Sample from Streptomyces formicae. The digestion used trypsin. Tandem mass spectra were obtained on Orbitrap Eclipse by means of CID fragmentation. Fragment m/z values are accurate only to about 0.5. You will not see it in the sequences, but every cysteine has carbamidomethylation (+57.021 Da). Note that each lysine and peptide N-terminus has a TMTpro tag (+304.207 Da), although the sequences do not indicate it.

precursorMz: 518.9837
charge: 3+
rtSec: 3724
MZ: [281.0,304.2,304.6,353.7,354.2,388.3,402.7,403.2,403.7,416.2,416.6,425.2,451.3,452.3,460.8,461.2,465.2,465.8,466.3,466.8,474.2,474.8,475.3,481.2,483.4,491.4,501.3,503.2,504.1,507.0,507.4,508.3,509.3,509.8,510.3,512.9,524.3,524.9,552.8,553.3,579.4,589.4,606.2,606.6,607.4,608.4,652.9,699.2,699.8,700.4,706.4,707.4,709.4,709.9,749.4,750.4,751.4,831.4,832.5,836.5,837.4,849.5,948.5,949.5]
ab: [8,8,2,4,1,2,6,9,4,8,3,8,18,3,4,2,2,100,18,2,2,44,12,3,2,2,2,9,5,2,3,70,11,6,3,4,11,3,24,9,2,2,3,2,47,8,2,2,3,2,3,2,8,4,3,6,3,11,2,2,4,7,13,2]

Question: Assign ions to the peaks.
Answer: y1 (451.3); y2 (508.3); y3 (607.4); y3^2 (304.2); y4 (706.4); y7^2 (483.4); b6 (849.5); b6^2 (425.2); b7 (948.5); b7^2 (474.8); b9^2 (552.8); y3-18 (589.4); b6-18 (831.4); b6-18^2 (416.2); b7-18^2 (465.8); y1 13C (452.3); y2 13C (509.3); y3 13C (608.4); b7 13C (949.5)

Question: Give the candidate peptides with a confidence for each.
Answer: VSVDGSVVGK - almost certain

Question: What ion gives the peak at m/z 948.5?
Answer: m/z: 948.5 | Ion: b7 | Description: the first 7 residues (VSVDGSV), charge 1+